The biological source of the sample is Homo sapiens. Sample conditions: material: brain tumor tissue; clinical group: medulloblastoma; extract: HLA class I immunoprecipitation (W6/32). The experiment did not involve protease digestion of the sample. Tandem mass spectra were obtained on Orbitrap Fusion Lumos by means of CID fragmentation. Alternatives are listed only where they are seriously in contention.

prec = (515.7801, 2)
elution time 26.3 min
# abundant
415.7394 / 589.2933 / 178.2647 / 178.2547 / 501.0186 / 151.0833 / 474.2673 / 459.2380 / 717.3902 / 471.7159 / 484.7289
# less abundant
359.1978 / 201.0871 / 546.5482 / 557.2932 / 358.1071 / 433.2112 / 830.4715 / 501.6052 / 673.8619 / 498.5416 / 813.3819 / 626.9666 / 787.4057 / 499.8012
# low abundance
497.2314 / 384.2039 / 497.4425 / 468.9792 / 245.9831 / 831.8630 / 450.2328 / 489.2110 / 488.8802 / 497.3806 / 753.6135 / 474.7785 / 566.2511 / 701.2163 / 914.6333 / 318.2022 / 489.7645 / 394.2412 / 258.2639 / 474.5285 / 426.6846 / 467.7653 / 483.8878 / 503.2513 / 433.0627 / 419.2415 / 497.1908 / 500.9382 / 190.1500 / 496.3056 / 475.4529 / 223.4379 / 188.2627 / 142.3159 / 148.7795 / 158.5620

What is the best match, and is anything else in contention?
AEIKDGERL (99%)

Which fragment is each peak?
y4 at 474.2673; y5 +D at 589.2933; y6 +K at 717.3902; y6 2+ at 359.1978; y7 +I at 830.4715; y7 2+ at 415.7394; b2 +AE at 201.0871; b5 +IKD at 557.2932; b8 2+ +GER at 450.2328

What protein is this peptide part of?
Coatomer subunit beta' (COPB2, P35606), residues 333 to 341.

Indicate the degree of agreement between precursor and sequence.
Error +0.2 ppm vs. calculated m/z 515.7800.

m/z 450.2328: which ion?
The peak at m/z 450.2328 belongs to b8 2+, i.e. the first 8 residues (AEIKDGER), charge 2+.